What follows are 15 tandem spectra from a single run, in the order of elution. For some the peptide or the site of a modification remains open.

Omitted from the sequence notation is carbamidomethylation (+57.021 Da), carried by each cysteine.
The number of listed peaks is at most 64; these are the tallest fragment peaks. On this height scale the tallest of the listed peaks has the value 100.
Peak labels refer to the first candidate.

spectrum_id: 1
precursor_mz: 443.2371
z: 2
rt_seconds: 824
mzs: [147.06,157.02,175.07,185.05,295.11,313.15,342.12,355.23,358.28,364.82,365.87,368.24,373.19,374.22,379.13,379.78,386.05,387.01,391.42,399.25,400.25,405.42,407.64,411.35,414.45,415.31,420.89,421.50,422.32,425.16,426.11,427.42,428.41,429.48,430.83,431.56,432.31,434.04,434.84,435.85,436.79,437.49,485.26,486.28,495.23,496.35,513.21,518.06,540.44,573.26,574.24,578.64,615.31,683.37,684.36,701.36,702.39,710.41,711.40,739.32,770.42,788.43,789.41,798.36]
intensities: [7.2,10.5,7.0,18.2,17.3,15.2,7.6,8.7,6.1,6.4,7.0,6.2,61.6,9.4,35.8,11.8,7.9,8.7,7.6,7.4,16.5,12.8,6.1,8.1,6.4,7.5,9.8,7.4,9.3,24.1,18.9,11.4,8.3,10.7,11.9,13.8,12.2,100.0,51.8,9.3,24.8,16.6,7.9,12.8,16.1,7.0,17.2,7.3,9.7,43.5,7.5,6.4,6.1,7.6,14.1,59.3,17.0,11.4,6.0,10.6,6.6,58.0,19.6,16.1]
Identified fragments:
147.06,y1 +K
373.19,y3 +PE
486.28,y4 +L
573.26,y5 +S
701.36,y6 +Q
788.43,y7 +S
185.05,b2 +PS
313.15,b3 +Q
400.25,b4 +S
513.21,b5 +L
739.32,b7 +PE
683.37,y6-H2O
684.36,y6-NH3
770.42,y7-H2O
295.11,b3-H2O
495.23,b5-H2O
157.02,a2
485.26,a5
434.04,precursor-H2O++
374.22,y3 iso1
574.24,y5 iso1
702.39,y6 iso1
789.41,y7 iso1
Peptide: PSQSLPEK (very high, 99%)
Modifications: none
Mass error: -0.8 ppm
Backbone bonds with an ion: 6 of 7
Order not fixed by the main ion series: P6-E7

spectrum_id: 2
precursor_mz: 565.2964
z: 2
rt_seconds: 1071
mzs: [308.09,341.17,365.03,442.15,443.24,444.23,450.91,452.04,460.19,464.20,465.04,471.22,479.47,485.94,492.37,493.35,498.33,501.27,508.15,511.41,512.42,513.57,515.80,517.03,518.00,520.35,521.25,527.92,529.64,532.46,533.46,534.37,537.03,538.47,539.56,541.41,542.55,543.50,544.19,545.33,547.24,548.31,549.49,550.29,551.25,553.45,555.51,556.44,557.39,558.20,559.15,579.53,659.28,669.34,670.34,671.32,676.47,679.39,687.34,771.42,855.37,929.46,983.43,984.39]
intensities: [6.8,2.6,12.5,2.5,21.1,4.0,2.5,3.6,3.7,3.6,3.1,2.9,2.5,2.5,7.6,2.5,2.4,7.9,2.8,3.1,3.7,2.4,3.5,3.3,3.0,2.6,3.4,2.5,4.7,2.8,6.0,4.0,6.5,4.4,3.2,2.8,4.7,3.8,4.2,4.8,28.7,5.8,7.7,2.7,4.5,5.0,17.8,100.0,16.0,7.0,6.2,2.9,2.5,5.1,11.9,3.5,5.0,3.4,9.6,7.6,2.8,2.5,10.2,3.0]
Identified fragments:
443.24,y4
670.34,y6 +LN
771.42,y7 +T
460.19,b5
687.34,b7 +LN
855.37,b9 +PA
983.43,b10 +Q
341.17,b4-H2O
442.15,b5-H2O
669.34,b7-H2O
545.33,a6
556.44,precursor-H2O++
444.23,y4 iso1
671.32,y6 iso1
Peptide: GATETLNPAQK (very high, 99%)
Modifications: none
Mass error: +0.7 ppm
Backbone bonds with an ion: 5 of 10
Order not fixed by the main ion series: G1-E4, L6-N7, P8-A9

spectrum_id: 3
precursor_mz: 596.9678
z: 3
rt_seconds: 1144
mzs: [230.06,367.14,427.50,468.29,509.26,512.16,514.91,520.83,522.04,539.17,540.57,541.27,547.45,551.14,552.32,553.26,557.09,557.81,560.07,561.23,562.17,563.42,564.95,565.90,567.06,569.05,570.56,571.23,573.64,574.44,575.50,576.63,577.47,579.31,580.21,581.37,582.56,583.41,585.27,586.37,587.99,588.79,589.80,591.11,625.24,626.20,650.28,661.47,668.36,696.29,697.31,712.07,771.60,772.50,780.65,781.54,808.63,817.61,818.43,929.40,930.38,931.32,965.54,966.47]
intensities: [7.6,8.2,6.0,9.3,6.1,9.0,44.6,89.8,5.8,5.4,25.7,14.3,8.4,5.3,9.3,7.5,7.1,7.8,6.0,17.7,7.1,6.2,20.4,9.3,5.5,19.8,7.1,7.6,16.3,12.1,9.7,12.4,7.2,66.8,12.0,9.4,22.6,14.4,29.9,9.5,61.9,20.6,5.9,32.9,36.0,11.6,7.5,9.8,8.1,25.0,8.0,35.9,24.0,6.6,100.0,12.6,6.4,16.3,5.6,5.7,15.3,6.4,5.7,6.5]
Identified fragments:
625.24,y5
696.29,y6 +A
561.23,y10++
661.47,y12++ +SL
712.07,y13++ +T
780.65,y14++ +H
520.83,y14+++
230.06,b2 +TQ
367.14,b3 +H
468.29,b4 +T
668.36,b6 +SL
965.54,b9 +PLS
547.45,b10++ +K
817.61,b15++
650.28,b6-H2O
591.11,precursor-H2O+++
626.20,y5 iso1
697.31,y6 iso1
Peptide: TQHTSLPLSKAPENEH (very high, 99%)
Modifications: none
Mass error: +0.8 ppm
Backbone bonds with an ion: 8 of 15
Order not fixed by the main ion series: T1-Q2, S5-L6, P7-S9, P12-E15

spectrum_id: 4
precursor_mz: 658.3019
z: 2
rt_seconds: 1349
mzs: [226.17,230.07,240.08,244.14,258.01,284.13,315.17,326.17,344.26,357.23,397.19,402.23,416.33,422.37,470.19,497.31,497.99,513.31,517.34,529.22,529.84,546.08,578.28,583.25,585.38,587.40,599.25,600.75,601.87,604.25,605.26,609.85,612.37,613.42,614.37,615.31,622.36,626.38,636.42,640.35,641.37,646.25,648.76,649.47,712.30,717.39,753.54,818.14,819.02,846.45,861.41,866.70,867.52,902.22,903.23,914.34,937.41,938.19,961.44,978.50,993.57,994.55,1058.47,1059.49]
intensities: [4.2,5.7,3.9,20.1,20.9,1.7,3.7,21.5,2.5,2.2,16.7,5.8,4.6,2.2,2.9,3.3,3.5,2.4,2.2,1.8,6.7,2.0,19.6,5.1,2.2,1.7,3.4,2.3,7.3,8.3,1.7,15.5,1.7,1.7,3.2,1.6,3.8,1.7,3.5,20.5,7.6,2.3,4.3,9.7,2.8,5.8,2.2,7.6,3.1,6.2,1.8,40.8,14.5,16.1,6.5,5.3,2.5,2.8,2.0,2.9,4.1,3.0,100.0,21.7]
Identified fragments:
402.23,y3 +VQR
517.34,y4 +D
604.25,y5 +S
717.39,y6 +I
846.45,y7 +E
1058.47,y9 +PD
529.84,y9++
609.85,y10++ +C
258.01,b2 +PC
470.19,b4 +PD
599.25,b5 +E
712.30,b6 +I
914.34,b8 +SD
240.08,b2-H2O
230.07,a2
649.47,precursor-H2O++
605.26,y5 iso1
1059.49,y9 iso1
Peptide: PCPDEISDVQR (very high, 99%)
Modifications: only the fixed ones
Mass error: +1.4 ppm
Backbone bonds with an ion: 7 of 10
Order not fixed by the main ion series: P3-D4, V9-R11

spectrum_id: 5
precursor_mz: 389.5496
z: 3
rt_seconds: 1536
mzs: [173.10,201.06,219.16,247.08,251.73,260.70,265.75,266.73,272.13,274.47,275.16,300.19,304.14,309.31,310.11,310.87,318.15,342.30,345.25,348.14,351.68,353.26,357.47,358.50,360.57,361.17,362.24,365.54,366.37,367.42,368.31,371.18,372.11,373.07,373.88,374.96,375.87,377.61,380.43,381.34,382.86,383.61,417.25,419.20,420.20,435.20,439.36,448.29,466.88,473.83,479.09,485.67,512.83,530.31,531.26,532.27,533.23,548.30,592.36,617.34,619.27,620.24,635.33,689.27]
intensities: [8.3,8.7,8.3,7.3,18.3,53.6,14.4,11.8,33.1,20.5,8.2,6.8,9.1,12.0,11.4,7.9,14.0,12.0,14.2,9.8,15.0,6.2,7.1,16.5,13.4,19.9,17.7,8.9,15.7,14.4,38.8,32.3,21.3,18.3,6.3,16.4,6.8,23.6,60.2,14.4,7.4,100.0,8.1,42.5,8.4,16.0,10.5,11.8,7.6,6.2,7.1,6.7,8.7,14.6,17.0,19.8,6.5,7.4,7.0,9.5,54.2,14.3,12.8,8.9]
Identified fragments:
272.13,y2 +PR
419.20,y3 +M(+15.99)
532.27,y4 +I
619.27,y5 +S
348.14,b3 +PLH
435.20,b4 +S
548.30,b5 +L
635.33,b6 +S
318.15,b6++
374.96,b7++ +I
448.29,b8++ +M(+15.99)
530.31,b5-H2O
617.34,b6-H2O
383.61,precursor-H2O+++
420.20,y3 iso1
533.23,y4 iso1
620.24,y5 iso1
Peptide: PLHSLSIM(+15.99)PR (very high, 99%)
Modifications: oxidation on M8
Mass error: -0.7 ppm
Backbone bonds with an ion: 6 of 9
Order not fixed by the main ion series: P1-H3, P9-R10

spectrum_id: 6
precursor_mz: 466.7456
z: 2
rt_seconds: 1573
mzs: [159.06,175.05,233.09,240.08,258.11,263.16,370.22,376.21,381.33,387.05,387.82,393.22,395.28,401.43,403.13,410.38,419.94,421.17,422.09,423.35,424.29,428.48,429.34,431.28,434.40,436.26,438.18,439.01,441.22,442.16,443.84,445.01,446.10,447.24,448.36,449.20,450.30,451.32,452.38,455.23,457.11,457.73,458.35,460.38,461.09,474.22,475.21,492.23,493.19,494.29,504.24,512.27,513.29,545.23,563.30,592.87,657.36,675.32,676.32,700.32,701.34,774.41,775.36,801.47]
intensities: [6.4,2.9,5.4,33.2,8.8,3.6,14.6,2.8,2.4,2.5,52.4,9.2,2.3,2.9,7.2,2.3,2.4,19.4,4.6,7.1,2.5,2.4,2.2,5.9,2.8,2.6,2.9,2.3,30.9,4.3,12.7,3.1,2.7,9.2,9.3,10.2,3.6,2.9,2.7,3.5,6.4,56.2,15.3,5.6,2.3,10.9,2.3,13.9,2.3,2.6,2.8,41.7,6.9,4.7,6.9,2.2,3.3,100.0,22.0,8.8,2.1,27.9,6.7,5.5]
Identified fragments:
233.09,y2 +TL
370.22,y3 +H
441.22,y4 +A
512.27,y5 +A
675.32,y6 +Y
774.41,y7 +V
387.82,y7++
159.06,b2 +AS
258.11,b3 +V
421.17,b4 +Y
492.23,b5 +A
563.30,b6 +A
700.32,b7 +H
801.47,b8 +T
494.29,y5-H2O
657.36,y6-H2O
240.08,b3-H2O
403.13,b4-H2O
474.22,b5-H2O
545.23,b6-H2O
393.22,a4
457.73,precursor-H2O++
422.09,b4 iso1
442.16,y4 iso1
475.21,b5-H2O iso1
493.19,b5 iso1
513.29,y5 iso1
676.32,y6 iso1
701.34,b7 iso1
775.36,y7 iso1
Peptide: ASVYAAHTL (very high, 99%)
Modifications: none
Mass error: +0.3 ppm
Backbone bonds with an ion: 7 of 8
Order not fixed by the main ion series: A1-S2

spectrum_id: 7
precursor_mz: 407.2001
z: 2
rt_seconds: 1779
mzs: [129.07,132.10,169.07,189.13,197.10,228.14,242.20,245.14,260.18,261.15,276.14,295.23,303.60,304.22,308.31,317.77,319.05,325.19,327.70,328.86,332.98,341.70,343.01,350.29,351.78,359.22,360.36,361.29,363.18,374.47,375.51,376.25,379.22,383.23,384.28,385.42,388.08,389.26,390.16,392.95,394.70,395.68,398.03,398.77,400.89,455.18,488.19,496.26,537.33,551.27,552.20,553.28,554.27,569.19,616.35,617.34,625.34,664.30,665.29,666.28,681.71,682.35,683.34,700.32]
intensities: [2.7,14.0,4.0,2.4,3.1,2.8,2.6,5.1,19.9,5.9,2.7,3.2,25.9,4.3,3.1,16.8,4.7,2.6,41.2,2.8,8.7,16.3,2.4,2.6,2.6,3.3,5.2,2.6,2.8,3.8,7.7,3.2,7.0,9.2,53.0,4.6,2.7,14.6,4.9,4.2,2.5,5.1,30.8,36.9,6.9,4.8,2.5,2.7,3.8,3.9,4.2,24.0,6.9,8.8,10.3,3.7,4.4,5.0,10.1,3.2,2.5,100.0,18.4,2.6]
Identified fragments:
132.10,y1 +L
245.14,y2 +L
359.22,y3 +N
496.26,y4 +H
625.34,y5 +E
682.35,y6 +G
189.13,b2 +MG
455.18,b4 +EH
569.19,b5 +N
551.27,b5-H2O
552.20,b5-NH3
341.70,y6++ or b6++
665.29,b6-NH3 or y6-NH3
398.03,precursor-H2O++
683.34,y6 iso1
Peptide: MGEHNLL (very high, 99%)
Modifications: none
Mass error: +0.7 ppm
Backbone bonds with an ion: 6 of 6
Order not fixed by the main ion series: none

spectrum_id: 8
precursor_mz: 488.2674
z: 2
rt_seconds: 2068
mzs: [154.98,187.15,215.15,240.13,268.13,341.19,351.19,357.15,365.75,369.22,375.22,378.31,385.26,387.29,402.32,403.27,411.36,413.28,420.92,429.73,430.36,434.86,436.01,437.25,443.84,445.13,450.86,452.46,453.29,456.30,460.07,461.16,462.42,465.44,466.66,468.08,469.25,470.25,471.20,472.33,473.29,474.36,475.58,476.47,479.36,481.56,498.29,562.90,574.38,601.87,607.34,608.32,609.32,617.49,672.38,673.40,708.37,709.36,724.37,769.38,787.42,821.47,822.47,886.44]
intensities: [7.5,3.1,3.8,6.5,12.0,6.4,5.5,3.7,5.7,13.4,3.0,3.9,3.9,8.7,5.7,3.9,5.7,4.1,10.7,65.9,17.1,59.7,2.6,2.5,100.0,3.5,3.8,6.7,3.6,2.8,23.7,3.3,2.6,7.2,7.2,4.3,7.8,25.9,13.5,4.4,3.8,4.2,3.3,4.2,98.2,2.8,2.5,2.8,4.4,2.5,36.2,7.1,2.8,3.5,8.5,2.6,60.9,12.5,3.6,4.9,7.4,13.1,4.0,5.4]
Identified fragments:
607.34,y5
708.37,y6 +T
821.47,y7 +L
268.13,b3 +GPL
369.22,b4 +T
672.38,b6 +FR
787.42,b7 +D
886.44,b8 +V
443.84,b8++
351.19,b4-H2O
498.29,b5-H2O
769.38,b7-H2O
240.13,a3
341.19,a4
460.07,y8++ or y4
479.36,precursor-H2O++
608.32,y5 iso1
673.40,b6 iso1
709.36,y6 iso1
822.47,y7 iso1
Peptide: GPLTFRDVA (very high, 99%)
Modifications: none
Mass error: +1.8 ppm
Backbone bonds with an ion: 6 of 8
Order not fixed by the main ion series: G1-P2, F5-R6

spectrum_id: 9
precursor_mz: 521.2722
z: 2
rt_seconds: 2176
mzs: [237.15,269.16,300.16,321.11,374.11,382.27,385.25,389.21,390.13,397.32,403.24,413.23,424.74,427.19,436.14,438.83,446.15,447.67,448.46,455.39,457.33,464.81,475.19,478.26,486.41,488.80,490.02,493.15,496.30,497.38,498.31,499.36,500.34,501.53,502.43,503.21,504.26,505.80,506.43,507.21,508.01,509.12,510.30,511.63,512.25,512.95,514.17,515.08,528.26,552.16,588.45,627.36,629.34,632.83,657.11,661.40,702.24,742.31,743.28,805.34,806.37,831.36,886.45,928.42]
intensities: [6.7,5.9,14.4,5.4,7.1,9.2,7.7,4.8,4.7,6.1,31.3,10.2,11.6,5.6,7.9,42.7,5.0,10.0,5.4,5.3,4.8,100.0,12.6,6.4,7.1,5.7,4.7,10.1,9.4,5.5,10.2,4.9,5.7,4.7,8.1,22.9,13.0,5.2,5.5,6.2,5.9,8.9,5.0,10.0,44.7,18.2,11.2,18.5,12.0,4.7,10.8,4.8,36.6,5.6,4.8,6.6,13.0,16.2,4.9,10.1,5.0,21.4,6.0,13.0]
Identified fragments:
269.16,y2 +LH
397.32,y3 +Q
528.26,y4 +M
629.34,y5 +T
742.31,y6 +L
928.42,y8 +GE
464.81,y8++
300.16,b3 +LGE
413.23,b4 +L
886.45,b8
496.30,b5-H2O
627.36,b6-H2O
385.25,a4
512.25,precursor-H2O++
743.28,y6 iso1
Peptide: LGELTMQLH (very high, 99%)
Modifications: none
Mass error: -2.5 ppm
Backbone bonds with an ion: 7 of 8
Order not fixed by the main ion series: G2-E3

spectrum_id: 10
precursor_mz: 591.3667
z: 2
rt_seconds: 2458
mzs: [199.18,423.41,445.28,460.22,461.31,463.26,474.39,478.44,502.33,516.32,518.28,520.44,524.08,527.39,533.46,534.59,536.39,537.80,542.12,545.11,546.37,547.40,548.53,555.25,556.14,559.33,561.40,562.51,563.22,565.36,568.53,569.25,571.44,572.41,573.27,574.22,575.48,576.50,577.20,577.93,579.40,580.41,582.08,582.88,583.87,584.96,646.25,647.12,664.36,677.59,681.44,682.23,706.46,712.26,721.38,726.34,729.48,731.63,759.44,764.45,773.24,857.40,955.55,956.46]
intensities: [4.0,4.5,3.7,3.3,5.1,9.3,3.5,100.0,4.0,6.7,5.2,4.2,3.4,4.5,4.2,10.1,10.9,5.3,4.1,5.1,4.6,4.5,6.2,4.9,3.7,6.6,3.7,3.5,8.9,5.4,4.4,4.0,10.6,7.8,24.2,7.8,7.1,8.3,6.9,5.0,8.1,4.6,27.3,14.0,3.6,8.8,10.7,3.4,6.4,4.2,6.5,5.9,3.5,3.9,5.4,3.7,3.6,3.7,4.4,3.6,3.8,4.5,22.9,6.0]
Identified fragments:
461.31,y4
646.25,y7 +GAG
759.44,y8 +L
955.55,y10 +PV
478.44,y10++
423.41,b4
536.39,b5 +L
664.36,b7 +GA
721.38,b8 +G
575.48,b6-H2O
199.18,a2
582.08,precursor-H2O++
647.12,y7 iso1
956.46,y10 iso1
Peptide: LLPVLGAGSLNK (very high, 99%)
Modifications: none
Mass error: +0.8 ppm
Backbone bonds with an ion: 5 of 11
Order not fixed by the main ion series: P3-V4, G6-A7, S9-K12

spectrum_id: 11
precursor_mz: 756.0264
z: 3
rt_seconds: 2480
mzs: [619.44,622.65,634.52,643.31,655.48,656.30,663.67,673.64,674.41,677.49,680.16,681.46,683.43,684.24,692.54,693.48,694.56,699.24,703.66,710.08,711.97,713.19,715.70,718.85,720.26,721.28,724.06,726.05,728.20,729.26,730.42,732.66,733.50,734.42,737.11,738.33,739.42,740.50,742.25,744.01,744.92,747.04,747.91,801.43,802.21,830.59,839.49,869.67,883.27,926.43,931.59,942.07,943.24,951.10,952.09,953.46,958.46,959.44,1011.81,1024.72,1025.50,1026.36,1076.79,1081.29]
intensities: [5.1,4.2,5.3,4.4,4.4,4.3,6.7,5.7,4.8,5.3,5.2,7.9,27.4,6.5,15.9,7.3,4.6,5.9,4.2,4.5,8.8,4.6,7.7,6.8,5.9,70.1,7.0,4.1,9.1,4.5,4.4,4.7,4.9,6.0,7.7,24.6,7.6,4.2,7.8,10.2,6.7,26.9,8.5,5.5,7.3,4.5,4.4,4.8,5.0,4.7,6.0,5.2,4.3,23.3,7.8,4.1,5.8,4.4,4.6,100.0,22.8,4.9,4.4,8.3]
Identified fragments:
738.33,y14++
721.28,b7
692.54,b14++
951.10,b19++
1024.72,b20++ +F
1081.29,b21++ +L
683.43,b14-H2O++ or b20+++
Peptide: GDGPCHPAAGVNIHPVASYFLS (low, 60%); else anything else (low, 40%)

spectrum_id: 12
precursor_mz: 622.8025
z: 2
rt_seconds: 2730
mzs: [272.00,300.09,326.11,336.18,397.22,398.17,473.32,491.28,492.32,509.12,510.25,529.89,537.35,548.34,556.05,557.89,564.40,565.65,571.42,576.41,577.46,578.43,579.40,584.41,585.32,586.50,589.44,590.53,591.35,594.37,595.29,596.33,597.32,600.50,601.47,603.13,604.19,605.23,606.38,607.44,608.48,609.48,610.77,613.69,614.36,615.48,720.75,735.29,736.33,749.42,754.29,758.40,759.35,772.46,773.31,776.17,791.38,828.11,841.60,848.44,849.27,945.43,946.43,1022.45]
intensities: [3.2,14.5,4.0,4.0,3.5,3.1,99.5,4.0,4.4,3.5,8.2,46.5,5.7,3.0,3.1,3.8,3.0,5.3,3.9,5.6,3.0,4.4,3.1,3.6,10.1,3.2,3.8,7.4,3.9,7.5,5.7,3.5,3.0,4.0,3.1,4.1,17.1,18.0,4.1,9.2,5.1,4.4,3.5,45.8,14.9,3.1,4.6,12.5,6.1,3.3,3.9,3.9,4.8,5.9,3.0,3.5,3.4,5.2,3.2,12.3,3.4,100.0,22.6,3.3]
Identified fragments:
336.18,y3 +IM(+15.99)G
735.29,y6 +DFH
848.44,y7 +L
945.43,y8 +P
529.89,y9++ +L
300.09,b3 +ADL
397.22,b4 +P
510.25,b5 +L
772.46,b7 +DF
1022.45,b9 +HI
585.32,b10++ +M(+15.99)
492.32,b5-H2O
754.29,b7-H2O
473.32,y4 or y8++
613.69,precursor-H2O++
736.33,y6 iso1
773.31,b7 iso1
849.27,y7 iso1
946.43,y8 iso1
Peptide: ADLPLDFHIM(+15.99)G (very high, 99%)
Modifications: oxidation on M10
Mass error: -0.2 ppm
Backbone bonds with an ion: 8 of 10
Order not fixed by the main ion series: A1-D2, D6-F7

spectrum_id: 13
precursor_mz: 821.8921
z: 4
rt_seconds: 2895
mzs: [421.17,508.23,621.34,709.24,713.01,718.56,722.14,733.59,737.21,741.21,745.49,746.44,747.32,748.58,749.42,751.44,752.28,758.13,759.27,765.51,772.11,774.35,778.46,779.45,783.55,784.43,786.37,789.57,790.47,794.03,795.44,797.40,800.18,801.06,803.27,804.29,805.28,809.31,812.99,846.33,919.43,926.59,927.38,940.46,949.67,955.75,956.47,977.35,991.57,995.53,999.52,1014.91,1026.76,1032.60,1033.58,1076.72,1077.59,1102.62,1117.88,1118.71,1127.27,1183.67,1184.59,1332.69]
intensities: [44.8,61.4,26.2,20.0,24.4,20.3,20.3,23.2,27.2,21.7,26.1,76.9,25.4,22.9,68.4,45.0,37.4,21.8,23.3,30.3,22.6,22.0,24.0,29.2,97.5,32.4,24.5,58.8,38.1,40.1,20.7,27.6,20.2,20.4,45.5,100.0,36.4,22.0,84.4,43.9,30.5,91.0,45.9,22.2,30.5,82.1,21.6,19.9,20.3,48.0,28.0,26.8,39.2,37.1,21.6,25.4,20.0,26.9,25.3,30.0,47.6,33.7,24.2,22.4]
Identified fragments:
421.17,y3 +MDR
508.23,y4 +S
621.34,y5 +L
749.42,y6 +Q
919.43,y8 +VA
1032.60,y9 +L
1026.76,b17++
1076.72,b18++ +V
1127.27,b19++ +T
1183.67,b20++ +L
789.57,b20+++
846.33,b22+++ +VA
1332.69,b23++ +Q
926.59,b24+++ +L
955.75,b25+++ +S
956.47,b7-H2O
1033.58,y9 iso1
Peptide: HLYFLHYEYEPAADSTDVTLVAQLSMDR (high, 90%)
Modifications: none
Mass error: -3.1 ppm
Backbone bonds with an ion: 8 of 27
Order not fixed by the main ion series: H1-D17, V21-A22, M26-R28

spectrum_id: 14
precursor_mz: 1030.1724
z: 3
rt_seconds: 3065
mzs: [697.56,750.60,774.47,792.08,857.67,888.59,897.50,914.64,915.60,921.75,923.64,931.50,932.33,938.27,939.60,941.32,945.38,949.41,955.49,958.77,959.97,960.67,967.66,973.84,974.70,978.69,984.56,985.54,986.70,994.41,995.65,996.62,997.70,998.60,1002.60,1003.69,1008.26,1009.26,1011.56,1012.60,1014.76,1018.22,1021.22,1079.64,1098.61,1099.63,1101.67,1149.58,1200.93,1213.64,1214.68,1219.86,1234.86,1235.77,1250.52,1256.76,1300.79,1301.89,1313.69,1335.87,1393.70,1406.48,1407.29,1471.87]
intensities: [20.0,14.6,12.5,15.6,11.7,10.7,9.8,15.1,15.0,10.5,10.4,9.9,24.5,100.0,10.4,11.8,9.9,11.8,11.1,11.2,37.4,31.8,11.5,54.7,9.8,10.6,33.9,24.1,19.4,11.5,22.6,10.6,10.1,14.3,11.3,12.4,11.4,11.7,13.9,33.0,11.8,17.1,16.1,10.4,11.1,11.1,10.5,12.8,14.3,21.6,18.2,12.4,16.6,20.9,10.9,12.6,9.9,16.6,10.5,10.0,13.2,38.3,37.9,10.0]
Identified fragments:
774.47,y8
984.56,y10 +PL
1099.63,y11 +N(+0.98)
1313.69,y13 +VD
1301.89,y25++
1406.48,y27++ +PL
945.38,b8
888.59,b16++
995.65,b18++ +VD
1101.67,b20++ +N(+0.98)P
1300.79,b24++
1471.87,b28++
938.27,b17++ or y27+++
985.54,y10 iso1
Peptide: YIPLYTGHVQSTNADDVDN(+0.98)PLGDIASLAK (low, 55%); else YIPLYTGHVQSTN(+0.98)ADDVDNPLGDIASLAK (very low, 20%); else YIPLYTGHVQ(+0.98)STNADDVDNPLGDIASLAK (very low, 10%)

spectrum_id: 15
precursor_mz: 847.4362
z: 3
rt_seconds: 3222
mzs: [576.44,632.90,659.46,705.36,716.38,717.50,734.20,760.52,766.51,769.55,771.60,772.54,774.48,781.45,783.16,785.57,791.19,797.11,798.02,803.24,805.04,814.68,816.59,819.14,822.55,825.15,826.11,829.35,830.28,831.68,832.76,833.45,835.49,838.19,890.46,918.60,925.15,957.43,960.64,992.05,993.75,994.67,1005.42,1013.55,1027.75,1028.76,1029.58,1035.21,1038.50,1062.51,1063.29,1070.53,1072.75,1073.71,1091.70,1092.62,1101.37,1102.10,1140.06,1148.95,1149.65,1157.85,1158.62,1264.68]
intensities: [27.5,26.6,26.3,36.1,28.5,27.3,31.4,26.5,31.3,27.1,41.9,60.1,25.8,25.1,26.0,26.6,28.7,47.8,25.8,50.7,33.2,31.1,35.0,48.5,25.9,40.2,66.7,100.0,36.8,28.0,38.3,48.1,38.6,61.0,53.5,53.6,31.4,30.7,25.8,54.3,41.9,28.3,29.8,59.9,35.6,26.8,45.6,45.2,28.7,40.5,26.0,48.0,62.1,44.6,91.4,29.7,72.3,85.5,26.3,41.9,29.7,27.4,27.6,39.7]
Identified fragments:
705.36,y6
833.45,y7 +Q
890.46,y8 +G
1038.50,b11
576.44,b12++ +L
1264.68,b13 +I
632.90,b13++
769.55,b16++ +SEG
826.11,b17++ +L
918.60,b19++ +GQ
992.05,b20++ +F
1027.75,b21++ +A
1091.70,b22++ +Q
1148.95,b23++ +D
760.52,b16-H2O++
1140.06,b23-H2O++
Peptide: HGSASSLVEAVLISEGLGQFAQDPK (high, 90%)
Modifications: none
Mass error: -2.0 ppm
Backbone bonds with an ion: 11 of 24
Order not fixed by the main ion series: H1-V11, S14-G16, P24-K25

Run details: Run on Orbitrap Fusion ETD, fragmented with CID. MS2 resolution: low (0.5 m/z tolerance). Material: synthetic peptides.